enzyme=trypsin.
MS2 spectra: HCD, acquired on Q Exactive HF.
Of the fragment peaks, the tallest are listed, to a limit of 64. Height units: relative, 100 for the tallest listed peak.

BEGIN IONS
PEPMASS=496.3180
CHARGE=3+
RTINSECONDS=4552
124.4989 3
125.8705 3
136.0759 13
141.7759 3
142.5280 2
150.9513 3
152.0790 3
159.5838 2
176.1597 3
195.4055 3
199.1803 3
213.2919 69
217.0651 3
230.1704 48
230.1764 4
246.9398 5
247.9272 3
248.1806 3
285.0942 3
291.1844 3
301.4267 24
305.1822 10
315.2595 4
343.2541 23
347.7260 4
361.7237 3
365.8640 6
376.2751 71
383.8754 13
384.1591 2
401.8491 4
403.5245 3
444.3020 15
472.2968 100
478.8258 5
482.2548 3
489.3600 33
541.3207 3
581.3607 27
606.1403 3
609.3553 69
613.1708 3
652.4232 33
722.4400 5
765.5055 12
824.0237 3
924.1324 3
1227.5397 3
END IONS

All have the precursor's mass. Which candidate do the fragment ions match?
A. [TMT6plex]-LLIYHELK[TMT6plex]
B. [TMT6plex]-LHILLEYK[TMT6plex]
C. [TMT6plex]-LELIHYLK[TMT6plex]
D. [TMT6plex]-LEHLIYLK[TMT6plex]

Final answer: D, [TMT6plex]-LEHLIYLK[TMT6plex]. Matched b and y ion counts: 3 for A, 2 for B, 5 for C and 10 for D.

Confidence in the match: 0.99
Peak assignments: 376.2751 y1, 489.3600 y2, 652.4232 y3, 765.5055 y4, 343.2541 b1, 472.2968 b2, 609.3553 b3, 305.1822 b3^2+, 722.4400 b4, 361.7237 b4^2+, 315.2595 a1, 444.3020 a2, 581.3607 a3, 136.0759 imm. Y, 230.1704 cleaved tag